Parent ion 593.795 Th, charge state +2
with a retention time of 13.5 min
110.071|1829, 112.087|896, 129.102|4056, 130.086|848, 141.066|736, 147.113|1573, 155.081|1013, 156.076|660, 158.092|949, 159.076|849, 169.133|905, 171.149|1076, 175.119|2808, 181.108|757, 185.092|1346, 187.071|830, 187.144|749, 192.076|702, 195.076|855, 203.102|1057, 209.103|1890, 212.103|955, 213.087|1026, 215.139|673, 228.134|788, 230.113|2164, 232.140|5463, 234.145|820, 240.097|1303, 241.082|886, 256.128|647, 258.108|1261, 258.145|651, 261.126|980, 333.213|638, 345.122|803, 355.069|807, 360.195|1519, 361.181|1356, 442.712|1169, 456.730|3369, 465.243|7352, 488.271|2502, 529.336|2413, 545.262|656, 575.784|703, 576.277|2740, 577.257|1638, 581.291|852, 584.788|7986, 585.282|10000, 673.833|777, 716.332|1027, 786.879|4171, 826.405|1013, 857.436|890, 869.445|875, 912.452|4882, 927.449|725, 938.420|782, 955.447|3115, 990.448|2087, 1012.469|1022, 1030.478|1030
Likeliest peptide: QEPVRSEEGR - very strong
Calculated mass: 1185.5738 Da; Matched intensity: 55%; Bonds covered: 5 of 9; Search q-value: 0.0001; Source protein: Rho-related GTP-binding protein RhoC (RHOC, Q1RMJ6); Species: Bos taurus; Order taken from the database: Q1-E2, P3-R5, S6-E7
Assigned peaks:
110.071|1829 [n/a], 112.087|896 [immonium R-NH3], 129.102|4056 [n/a], 130.086|848 [n/a], 141.066|736 [n/a], 147.113|1573 [n/a], 155.081|1013 [n/a], 156.076|660 [n/a], 158.092|949 [y1-NH3], 159.076|849 [int(EG-CO)], 169.133|905 [n/a], 171.149|1076 [n/a], 175.119|2808 [y1], 181.108|757 [n/a], 185.092|1346 [n/a], 187.071|830 [int(EG)], 187.144|749 [n/a], 192.076|702 [n/a], 195.076|855 [n/a], 203.102|1057 [n/a], 209.103|1890 [n/a], 212.103|955 [n/a], 213.087|1026 [n/a], 215.139|673 [n/a], 228.134|788 [n/a], 230.113|2164 [a2], 232.140|5463 [y2], 234.145|820 [n/a], 240.097|1303 [b2-H2O], 241.082|886 [b2-NH3], 256.128|647 [n/a], 258.108|1261 [b2], 258.145|651 [n/a], 261.126|980 [n/a], 333.213|638 [n/a], 345.122|803 [n/a], 355.069|807 [n/a], 360.195|1519 [n/a], 361.181|1356 [y3], 442.712|1169 [n/a], 456.730|3369 [y8-NH3^2], 465.243|7352 [y8^2], 488.271|2502 [n/a], 529.336|2413 [n/a], 545.262|656 [n/a], 575.784|703 [n/a], 576.277|2740 [n/a], 577.257|1638 [y5], 581.291|852 [n/a], 584.788|7986 [precursor-H2O^2], 585.282|10000 [precursor-NH3^2], 673.833|777 [n/a], 716.332|1027 [y6-NH3], 786.879|4171 [n/a], 826.405|1013 [b7], 857.436|890 [n/a], 869.445|875 [n/a], 912.452|4882 [y8-NH3], 927.449|725 [a8], 938.420|782 [b8-NH3], 955.447|3115 [b8], 990.448|2087 [n/a], 1012.469|1022 [b9], 1030.478|1030 [n/a]

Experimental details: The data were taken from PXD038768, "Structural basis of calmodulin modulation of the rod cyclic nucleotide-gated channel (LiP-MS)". The sample under study is from Bos taurus. Conditions of this sample: material: rod outer segment membranes. For digestion, trypsin was used. How were the spectra acquired? On Orbitrap Exploris 480, using HCD.